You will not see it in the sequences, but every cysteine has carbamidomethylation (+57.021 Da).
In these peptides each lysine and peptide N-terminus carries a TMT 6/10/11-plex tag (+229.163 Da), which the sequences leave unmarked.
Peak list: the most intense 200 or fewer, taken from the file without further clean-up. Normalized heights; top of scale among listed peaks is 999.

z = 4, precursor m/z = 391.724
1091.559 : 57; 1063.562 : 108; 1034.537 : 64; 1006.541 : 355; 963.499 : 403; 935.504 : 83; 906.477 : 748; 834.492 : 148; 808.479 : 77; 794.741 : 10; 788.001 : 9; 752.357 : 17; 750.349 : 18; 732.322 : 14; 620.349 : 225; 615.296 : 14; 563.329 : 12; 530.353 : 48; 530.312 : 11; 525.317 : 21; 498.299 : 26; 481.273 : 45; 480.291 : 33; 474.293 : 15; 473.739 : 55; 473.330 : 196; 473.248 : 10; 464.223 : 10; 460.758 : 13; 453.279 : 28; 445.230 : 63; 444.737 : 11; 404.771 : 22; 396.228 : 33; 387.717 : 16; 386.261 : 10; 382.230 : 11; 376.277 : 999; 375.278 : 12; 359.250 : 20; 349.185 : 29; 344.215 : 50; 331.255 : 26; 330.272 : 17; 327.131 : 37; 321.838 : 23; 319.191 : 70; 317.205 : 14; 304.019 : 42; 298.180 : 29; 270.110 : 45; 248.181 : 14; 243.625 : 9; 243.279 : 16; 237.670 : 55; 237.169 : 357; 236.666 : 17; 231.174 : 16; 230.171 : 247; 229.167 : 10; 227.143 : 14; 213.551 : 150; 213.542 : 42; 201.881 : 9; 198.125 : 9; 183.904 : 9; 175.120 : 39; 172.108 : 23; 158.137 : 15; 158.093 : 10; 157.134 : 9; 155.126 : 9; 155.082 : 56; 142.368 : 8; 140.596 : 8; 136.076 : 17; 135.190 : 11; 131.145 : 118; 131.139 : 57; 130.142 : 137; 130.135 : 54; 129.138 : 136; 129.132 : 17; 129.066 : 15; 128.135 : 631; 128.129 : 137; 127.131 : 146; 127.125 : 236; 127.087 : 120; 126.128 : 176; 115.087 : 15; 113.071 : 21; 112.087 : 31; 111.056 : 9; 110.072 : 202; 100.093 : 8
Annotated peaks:
ion	m/z
y1+ +K	376.277
y2+ +P	473.330
y2++	237.169
y3+ +G	530.353
b1+ +N	344.215
b2+ +H	481.273
b3++ +R	319.191
b5++ +PG	396.228
b6+ +N[Deamidated]	906.477
b7+ +G	963.499
b7+++	321.838
b8+ +A	1034.537
b9+ +G	1091.559
y1-NH3+	359.250
b3-NH3+	620.349
b5-NH3++	387.717
b6-H2O++	444.737
b6-NH3++	445.230
b7-H2O++	473.248
b7-NH3++	473.739
a2+	453.279
a7+	935.504
a8+	1006.541
a9+	1063.562
int PG-CO	127.087
int GA	129.066
int PG	155.082
int PGN[Deamidated]	270.110
int PGN[Deamidated]G	327.131
imm(H)	110.072
imm(R-NH3)	112.087
intact tag	230.171
tag reporter	126.128
tag reporter	127.125
tag reporter	127.131
tag reporter	128.129
tag reporter	128.135
tag reporter	129.132
tag reporter	129.138
tag reporter	130.135
tag reporter	130.142
tag reporter	131.139
tag reporter	131.145
intact tag M+1	231.174
y2++ M+1	237.670
Peptide: NHRPGN[Deamidated]GAGPK (98%)
PTMs: deamidation on N6
Elemental formula: C61[13C]8H112N20[15N]2O19
Calculated monoisotopic mass: 1562.8683 Da
Bond coverage: 9 of 10
From protein: LLGL scribble cell polarity complex component 2 (LLGL2, Q6P1M3)
Residues: 942-952
Precursor neutral mass: 1562.867 Da

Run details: This one is from Homo sapiens. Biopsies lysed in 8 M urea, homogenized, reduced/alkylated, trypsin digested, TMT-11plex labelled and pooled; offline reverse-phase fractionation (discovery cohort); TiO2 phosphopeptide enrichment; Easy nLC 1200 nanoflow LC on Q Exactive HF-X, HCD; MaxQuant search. The sample: material: esophageal biopsy; multiplexed: Barrett's esophagus, paired adjacent normal and non-Barrett's control biopsies. The proteins were cleaved with trypsin. Analysis was carried out on Q Exactive HF-X. Where isotope peaks gave a fragment's charge, it was converted to its singly charged m/z.